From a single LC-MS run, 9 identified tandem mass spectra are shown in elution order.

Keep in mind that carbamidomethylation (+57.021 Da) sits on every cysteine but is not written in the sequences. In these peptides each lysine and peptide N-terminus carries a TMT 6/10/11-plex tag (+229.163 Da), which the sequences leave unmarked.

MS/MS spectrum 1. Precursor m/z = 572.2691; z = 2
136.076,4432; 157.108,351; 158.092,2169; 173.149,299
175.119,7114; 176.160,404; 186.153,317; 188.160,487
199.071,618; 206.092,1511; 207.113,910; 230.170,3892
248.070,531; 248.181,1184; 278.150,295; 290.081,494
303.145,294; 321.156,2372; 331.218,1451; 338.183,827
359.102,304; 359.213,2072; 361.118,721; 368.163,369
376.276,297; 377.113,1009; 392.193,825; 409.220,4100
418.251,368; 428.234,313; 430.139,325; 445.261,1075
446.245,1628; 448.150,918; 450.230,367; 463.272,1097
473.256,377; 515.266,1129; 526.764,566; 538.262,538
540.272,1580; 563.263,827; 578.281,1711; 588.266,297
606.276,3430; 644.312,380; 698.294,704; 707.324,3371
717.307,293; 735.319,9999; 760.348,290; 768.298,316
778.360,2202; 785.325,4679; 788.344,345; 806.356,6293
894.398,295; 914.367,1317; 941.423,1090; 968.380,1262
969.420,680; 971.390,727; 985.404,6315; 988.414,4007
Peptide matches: {"ESCEAYR": 0.99}
Modifications: only the fixed ones
Protein match: Contactin-associated protein 1 (Cntnap1, P97846)
Protein's organism: Rattus norvegicus
Assignments: 735.319: b4, 175.119: y1, 806.356: b5, 785.325: y6, 136.076: imm Y, 409.220: y3, 230.170: intact tag, 606.276: b3, 707.324: a4, 321.156: y2-NH3, 778.360: a5, 158.092: y1-NH3, 359.213: b1, 578.281: a3, 446.245: b2, 331.218: a1, 941.423: a6, 377.113: SCE internal, 448.150: SCEA internal, 338.183: y2, 563.263: prec-H2O^2+, 392.193: y3-NH3, 361.118: CEA internal, 698.294: y5, 969.420: b6, 538.262: y4, 248.070: SC internal, 290.081: CE internal, 418.251: a2, 157.108: y1-H2O, 788.344: b5-H2O, 768.298: y6-NH3, 428.234: b2-H2O, 359.102: SCE-H2O internal, 588.266: b3-H2O, 717.307: b4-H2O

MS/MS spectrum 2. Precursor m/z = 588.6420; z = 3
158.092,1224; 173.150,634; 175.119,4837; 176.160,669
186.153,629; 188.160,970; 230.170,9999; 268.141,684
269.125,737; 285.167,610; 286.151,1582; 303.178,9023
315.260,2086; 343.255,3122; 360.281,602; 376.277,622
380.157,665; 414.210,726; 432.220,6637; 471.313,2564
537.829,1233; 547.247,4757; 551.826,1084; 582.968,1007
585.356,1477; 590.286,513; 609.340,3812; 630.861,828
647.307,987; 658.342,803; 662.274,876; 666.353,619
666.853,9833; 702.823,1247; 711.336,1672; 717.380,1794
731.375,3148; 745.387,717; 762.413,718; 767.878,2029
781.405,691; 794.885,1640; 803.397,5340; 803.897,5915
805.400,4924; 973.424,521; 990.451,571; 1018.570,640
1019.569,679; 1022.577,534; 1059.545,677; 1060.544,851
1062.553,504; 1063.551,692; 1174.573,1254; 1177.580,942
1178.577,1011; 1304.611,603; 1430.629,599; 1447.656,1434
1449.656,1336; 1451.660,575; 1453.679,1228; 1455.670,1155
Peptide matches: {"LQNCKDDEQR": 0.99}
Modifications: only the fixed ones
Protein match: Oxysterol-binding protein (Osbpl9, A0A8I6ANM6)
Protein's organism: Rattus norvegicus
Assignments: 230.170: intact tag, 666.853: b7^2+, 303.178: y2, 432.220: y3, 175.119: y1, 547.247: y4, 609.340: b6^2+, 731.375: b8^2+, 343.255: b1, 471.313: b2, 315.260: a1, 711.336: y9^2+, 286.151: y2-NH3, 585.356: b3, 702.823: y9-NH3^2+, 158.092: y1-NH3, 551.826: b5^2+, 582.968: prec-NH3^3+, 647.307: y8^2+, 662.274: y5, 658.342: b7-NH3^2+, 414.210: y3-H2O, 745.387: b4, 285.167: y2-H2O, 590.286: y7^2+

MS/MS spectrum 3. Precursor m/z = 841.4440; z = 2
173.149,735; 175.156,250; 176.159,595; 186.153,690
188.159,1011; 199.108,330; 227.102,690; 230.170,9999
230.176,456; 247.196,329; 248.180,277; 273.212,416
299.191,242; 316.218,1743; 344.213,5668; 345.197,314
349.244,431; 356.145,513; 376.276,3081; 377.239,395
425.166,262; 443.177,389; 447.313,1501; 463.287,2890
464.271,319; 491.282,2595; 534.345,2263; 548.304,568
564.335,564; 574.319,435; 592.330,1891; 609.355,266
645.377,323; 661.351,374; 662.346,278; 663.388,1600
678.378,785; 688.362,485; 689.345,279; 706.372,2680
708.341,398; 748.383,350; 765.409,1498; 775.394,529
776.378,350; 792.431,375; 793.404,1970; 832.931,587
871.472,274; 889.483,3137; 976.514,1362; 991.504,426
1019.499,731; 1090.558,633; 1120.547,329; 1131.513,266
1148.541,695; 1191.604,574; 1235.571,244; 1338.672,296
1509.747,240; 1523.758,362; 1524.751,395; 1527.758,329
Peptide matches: {"NFTNSPEESAK": 0.99}
Modifications: only the fixed ones
Protein match: Protein IMPACT (Impact, Q5GFD9)
Protein's organism: Rattus norvegicus
Assignments: 230.170: intact tag, 344.213: b1, 889.483: y6, 376.276: y1, 463.287: a2, 706.372: b4, 491.282: b2, 534.345: y3, 793.404: b5, 592.330: b3, 316.218: a1, 663.388: y4, 447.313: y2, 765.409: a5, 976.514: y7, 678.378: a4, 1019.499: b7, 1148.541: b8, 227.102: PE internal, 1090.558: y8, 832.931: prec-NH3^2+, 1191.604: y9, 564.335: a3, 775.394: b5-H2O, 356.145: PEE internal, 688.362: b4-H2O, 574.319: b3-H2O, 991.504: a7, 443.177: SPEE internal, 792.431: y5, 776.378: b5-NH3, 199.108: PE-CO internal, 1120.547: a8, 645.377: y4-H2O, 1338.672: y10, 689.345: b4-NH3, 871.472: y6-H2O, 1131.513: b8-NH3, 1235.571: b9

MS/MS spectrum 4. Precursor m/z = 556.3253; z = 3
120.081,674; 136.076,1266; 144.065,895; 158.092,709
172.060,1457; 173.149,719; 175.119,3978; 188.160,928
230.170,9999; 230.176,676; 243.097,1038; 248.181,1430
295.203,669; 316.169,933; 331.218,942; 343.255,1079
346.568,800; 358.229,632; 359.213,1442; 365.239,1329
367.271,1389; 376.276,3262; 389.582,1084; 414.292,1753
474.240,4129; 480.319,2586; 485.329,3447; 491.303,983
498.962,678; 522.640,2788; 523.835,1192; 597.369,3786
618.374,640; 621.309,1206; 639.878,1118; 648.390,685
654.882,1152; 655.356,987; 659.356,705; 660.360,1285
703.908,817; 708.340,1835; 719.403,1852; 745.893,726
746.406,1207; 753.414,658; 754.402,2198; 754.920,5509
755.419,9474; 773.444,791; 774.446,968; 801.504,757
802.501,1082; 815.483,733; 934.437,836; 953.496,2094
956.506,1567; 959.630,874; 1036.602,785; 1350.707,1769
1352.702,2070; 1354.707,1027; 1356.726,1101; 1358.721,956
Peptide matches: {"EDFSPEKK": 0.99}
Modifications: only the fixed ones
Protein match: Microtubule-associated protein 1B (Map1b, P15205)
Protein's organism: Rattus norvegicus
Assignments: 230.170: intact tag, 474.240: b2, 597.369: y6^2+, 376.276: y1, 480.319: y4^2+, 708.340: b4, 359.213: b1, 367.271: y2^2+, 621.309: b3, 523.835: y5^2+, 654.882: y7^2+, 331.218: a1, 959.630: y4, 934.437: b6, 120.081: imm F

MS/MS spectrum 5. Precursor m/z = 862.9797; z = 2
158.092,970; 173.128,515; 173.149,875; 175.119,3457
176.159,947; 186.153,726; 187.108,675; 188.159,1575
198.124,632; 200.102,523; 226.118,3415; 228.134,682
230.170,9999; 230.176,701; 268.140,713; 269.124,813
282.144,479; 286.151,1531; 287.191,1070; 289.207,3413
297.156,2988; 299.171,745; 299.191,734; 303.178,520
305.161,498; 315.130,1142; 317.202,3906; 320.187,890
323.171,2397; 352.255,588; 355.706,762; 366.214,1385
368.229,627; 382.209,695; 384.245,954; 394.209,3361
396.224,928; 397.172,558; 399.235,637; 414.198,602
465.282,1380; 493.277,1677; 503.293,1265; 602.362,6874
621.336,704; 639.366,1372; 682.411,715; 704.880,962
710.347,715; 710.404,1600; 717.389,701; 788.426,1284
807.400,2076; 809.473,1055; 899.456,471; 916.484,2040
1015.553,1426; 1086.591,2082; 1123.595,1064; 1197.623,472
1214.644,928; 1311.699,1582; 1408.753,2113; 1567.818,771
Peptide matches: {"SPPQAVQADVSLQR": 0.99}
Modifications: only the fixed ones
Protein match: Receptor-type tyrosine-protein phosphatase-like N (Ptprn, Q63259)
Protein's organism: Rattus norvegicus
Assignments: 230.170: intact tag, 602.362: y5, 317.202: b1, 175.119: y1, 226.118: PQ internal, 289.207: a1, 394.209: PPQA internal, 297.156: PQA internal, 323.171: PPQ internal, 1408.753: y13, 1086.591: y10, 916.484: y8, 493.277: PPQAV internal, 710.404: b5, 1311.699: y12, 286.151: y2-NH3, 1015.553: y9, 639.366: b4, 788.426: y7, 503.293: y4, 315.130: QAD internal, 1123.595: b9, 809.473: b6, 158.092: y1-NH3, 704.880: y13^2+, 396.224: PQAV internal, 1214.644: y11, 299.171: QAV internal, 682.411: a5, 621.336: PPQAVQ internal, 717.389: y6, 228.134: VQ internal, 187.108: VS internal, 399.235: y3-NH3, 198.124: PQ-CO internal, 414.198: VQAD internal, 200.102: QA internal, 303.178: y2, 1197.623: y11-NH3, 899.456: y8-NH3

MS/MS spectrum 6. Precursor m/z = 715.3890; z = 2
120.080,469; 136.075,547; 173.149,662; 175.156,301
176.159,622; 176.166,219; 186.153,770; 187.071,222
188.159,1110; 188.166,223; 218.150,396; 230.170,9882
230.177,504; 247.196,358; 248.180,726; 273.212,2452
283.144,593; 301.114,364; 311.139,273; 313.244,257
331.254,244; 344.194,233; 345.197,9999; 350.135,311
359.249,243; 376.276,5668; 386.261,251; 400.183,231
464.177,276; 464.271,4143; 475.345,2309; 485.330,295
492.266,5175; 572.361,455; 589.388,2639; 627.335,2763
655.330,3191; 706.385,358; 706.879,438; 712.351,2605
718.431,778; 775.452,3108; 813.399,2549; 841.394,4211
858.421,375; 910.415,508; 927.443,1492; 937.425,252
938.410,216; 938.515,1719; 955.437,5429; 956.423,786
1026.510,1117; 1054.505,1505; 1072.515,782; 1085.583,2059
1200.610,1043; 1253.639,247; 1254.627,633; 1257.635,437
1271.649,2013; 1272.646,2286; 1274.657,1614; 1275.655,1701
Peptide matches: {"DFYGENVK": 0.99}
Modifications: only the fixed ones
Protein match: Aldehyde dehydrogenase family 3 member A2 (Aldh3a2, P30839)
Protein's organism: Rattus norvegicus
Assignments: 345.197: b1, 230.170: intact tag, 376.276: y1, 955.437: b6, 492.266: b2, 841.394: b5, 464.271: a2, 655.330: b3, 775.452: y5, 627.335: a3, 589.388: y3, 712.351: b4, 813.399: a5, 475.345: y2, 1085.583: y7, 938.515: y6, 1054.505: b7, 927.443: a6, 1026.510: a7, 718.431: y4, 283.144: FY-CO internal, 136.075: imm Y, 120.080: imm F, 572.361: y3-NH3, 706.879: prec-NH3^2+, 301.114: GEN internal, 706.385: prec-H2O^2+, 350.135: YGE internal, 464.177: YGEN internal, 311.139: FY internal, 937.425: b6-H2O, 359.249: y1-NH3, 400.183: GENV internal, 187.071: GE internal, 938.410: b6-NH3

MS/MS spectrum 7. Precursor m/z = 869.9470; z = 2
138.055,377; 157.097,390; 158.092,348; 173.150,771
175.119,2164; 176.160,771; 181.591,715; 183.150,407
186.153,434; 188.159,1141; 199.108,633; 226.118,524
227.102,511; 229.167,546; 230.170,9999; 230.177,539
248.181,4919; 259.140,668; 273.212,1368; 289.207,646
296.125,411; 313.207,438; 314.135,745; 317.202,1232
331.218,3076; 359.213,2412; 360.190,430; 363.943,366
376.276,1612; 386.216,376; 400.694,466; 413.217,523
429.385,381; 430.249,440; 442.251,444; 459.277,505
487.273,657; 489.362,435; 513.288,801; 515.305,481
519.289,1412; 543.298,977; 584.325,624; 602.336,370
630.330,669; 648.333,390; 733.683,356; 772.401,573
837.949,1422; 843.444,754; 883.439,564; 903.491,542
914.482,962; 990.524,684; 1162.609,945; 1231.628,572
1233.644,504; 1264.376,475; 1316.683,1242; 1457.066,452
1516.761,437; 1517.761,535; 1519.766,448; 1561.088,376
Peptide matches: {"EM(ox)AATSAAIEAATTR": 0.99}
Modifications: oxidation on M2
Protein match: Huntingtin interacting protein 1 (Hip1, A0ABK0LGQ7)
Protein's organism: Rattus norvegicus
Assignments: 230.170: intact tag, 331.218: a1, 359.213: b1, 175.119: y1, 837.949: prec-CH4SO^2+, 519.289: y5, 1316.683: y14-CH4SO, 914.482: b8-CH4SO, 1162.609: y12, 513.288: b3-CH4SO, 843.444: b7-CH4SO, 990.524: y10, 259.140: y2-NH3, 584.325: b4-CH4SO, 772.401: b6-CH4SO, 903.491: y9, 1233.644: y13, 442.251: b2-CH4SO, 360.190: y3-NH3, 158.092: y1-NH3

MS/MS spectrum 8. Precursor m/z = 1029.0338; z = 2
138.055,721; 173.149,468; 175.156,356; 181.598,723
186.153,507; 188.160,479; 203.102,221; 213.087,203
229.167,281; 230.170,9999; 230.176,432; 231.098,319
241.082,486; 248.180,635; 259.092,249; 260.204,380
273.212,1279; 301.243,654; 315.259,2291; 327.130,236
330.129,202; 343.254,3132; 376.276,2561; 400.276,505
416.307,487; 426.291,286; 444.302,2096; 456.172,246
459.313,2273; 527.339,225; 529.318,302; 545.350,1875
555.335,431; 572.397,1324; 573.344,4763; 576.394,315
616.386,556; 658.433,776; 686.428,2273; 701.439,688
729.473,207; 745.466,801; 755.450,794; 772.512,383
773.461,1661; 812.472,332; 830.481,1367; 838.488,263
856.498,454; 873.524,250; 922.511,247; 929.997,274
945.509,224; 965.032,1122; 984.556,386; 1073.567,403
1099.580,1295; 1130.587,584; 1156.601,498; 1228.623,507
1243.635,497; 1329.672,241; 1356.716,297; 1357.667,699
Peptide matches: {"LTELSM(ox)QDEELM(ox)K": 0.98}
Modifications: oxidation on M6 and oxidation on M12
Protein match: Mitochondrial import inner membrane translocase subunit Tim10 (Timm10, P62074)
Protein's organism: Rattus norvegicus
Assignments: 230.170: intact tag, 573.344: b3, 343.254: b1, 376.276: y1, 315.259: a1, 459.313: y2-CH4SO, 686.428: b4, 444.302: b2, 545.350: a3, 773.461: b5, 830.481: y5-CH4SO, 572.397: y3-CH4SO, 1099.580: b8-CH4SO, 745.466: a5, 755.450: b5-H2O, 658.433: a4, 1357.667: b10-CH4SO, 701.439: y4-CH4SO, 1228.623: b9-CH4SO, 416.307: a2, 856.498: b6-CH4SO, 555.335: b3-H2O, 1073.567: y7-CH4SO, 984.556: b7-CH4SO, 426.291: b2-H2O, 945.509: y6-CH4SO

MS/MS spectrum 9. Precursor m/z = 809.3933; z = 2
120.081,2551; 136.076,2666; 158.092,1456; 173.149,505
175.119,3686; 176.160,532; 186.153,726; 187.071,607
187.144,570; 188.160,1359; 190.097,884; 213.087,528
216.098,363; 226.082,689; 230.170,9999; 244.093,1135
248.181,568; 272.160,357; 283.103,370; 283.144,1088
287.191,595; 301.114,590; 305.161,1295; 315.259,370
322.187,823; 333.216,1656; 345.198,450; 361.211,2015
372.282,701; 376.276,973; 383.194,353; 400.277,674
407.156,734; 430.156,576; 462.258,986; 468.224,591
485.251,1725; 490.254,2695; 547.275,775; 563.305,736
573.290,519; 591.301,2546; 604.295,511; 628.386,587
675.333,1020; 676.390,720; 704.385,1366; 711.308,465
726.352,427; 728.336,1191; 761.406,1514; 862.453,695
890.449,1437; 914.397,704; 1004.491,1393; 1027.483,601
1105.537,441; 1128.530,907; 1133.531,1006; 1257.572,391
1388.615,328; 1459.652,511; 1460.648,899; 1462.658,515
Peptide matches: {"METLGENEYFR": 0.99}
Modifications: only the fixed ones
Assignments: 230.170: intact tag, 175.119: y1, 490.254: b2, 136.076: imm Y, 120.081: imm F, 591.301: b3, 361.211: b1, 485.251: y3, 333.216: a1, 761.406: b5, 158.092: y1-NH3, 890.449: b6, 1004.491: b7, 704.385: b4, 305.161: y2-NH3, 728.336: y5, 244.093: EN internal, 1133.531: b8, 462.258: a2, 1128.530: y9, 322.187: y2, 563.305: a3, 407.156: NEY internal, 676.390: a4, 914.397: y7, 862.453: a6, 226.082: EN-H2O internal, 187.071: GE internal, 1027.483: y8, 468.224: y3-NH3, 301.114: GEN internal, 430.156: GENE internal, 573.290: b3-H2O, 711.308: y5-NH3, 1105.537: a8, 1257.572: y10, 283.103: GEN-H2O internal, 216.098: EN-CO internal, 272.160: TLG internal

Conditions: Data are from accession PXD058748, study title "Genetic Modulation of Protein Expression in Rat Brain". Sampled organism(s): Rattus norvegicus. Recorded for this sample: material: whole brain. The protease here was trypsin. Run on Orbitrap Fusion, fragmented with HCD.